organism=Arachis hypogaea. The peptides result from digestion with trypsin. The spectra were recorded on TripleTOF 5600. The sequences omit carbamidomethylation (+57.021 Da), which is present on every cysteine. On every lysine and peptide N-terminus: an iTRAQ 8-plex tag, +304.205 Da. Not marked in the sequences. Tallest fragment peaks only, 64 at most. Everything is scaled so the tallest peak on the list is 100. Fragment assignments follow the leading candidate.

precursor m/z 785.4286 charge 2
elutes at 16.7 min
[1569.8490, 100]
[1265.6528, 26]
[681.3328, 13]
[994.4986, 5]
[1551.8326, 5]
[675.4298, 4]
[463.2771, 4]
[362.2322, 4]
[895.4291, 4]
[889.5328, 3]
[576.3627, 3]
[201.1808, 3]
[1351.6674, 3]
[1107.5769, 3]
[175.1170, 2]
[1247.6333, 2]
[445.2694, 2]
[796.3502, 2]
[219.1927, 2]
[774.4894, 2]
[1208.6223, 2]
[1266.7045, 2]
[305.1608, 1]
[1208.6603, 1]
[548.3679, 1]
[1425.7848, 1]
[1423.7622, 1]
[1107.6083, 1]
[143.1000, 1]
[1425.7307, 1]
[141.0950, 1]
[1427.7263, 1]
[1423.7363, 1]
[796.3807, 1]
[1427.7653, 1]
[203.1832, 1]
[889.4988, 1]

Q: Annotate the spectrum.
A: 175.12 -> y1 +R | 681.33 -> y6 | 796.35 -> y7 +D | 895.43 -> y8 +V | 994.50 -> y9 +V | 1107.58 -> y10 +I | 1208.62 -> y11 +T | 362.23 -> b1 +G | 463.28 -> b2 +T | 576.36 -> b3 +I | 675.43 -> b4 +V | 774.49 -> b5 +V | 889.53 -> b6 +D | 305.16 -> y2-NH3 | 445.27 -> b2-H2O | 548.37 -> a3 | 1569.85 -> p

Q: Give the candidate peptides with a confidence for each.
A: GTIVVDNSSAFR
Probability correct: 99%